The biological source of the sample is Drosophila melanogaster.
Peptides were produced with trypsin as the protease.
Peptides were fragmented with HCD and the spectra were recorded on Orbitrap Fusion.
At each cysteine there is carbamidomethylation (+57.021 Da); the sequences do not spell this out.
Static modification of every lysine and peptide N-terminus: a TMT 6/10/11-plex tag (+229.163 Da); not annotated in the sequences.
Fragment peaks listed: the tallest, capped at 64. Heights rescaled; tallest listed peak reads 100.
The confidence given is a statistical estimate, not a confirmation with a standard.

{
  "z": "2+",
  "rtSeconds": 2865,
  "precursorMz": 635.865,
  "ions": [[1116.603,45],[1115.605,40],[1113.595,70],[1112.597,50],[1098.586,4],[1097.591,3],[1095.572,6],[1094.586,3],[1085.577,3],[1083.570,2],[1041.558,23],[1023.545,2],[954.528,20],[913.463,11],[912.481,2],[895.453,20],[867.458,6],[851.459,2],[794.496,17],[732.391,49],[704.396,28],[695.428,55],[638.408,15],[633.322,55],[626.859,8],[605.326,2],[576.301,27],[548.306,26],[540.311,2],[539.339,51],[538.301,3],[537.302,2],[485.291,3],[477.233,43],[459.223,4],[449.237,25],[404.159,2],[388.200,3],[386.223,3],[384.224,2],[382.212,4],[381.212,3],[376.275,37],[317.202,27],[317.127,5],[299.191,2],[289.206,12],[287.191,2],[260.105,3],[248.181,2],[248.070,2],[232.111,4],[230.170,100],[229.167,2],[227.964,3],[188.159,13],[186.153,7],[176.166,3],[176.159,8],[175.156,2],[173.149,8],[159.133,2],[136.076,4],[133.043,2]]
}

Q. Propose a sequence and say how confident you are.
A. SCVGVYK
P(correct): 99%

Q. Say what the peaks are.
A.
| m/z | ion |
|---|---|
| 133.043 | immonium C(cam) |
| 136.076 | immonium Y |
| 230.170 | intact tag |
| 232.111 | internal CV-CO |
| 260.105 | internal CV |
| 289.206 | a(1) |
| 317.127 | internal CVG |
| 317.202 | b(1) |
| 376.275 | y(1) |
| 449.237 | a(2) |
| 459.223 | b(2)-H2O |
| 477.233 | b(2) |
| 539.339 | y(2) |
| 548.306 | a(3) |
| 576.301 | b(3) |
| 605.326 | a(4) |
| 626.859 | p-H2O++ |
| 633.322 | b(4) |
| 638.408 | y(3) |
| 695.428 | y(4) |
| 704.396 | a(5) |
| 732.391 | b(5) |
| 794.496 | y(5) |
| 867.458 | a(6) |
| 895.453 | b(6) |
| 954.528 | y(6) |

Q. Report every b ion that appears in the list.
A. b1, b2, b3, b4, b5 and b6.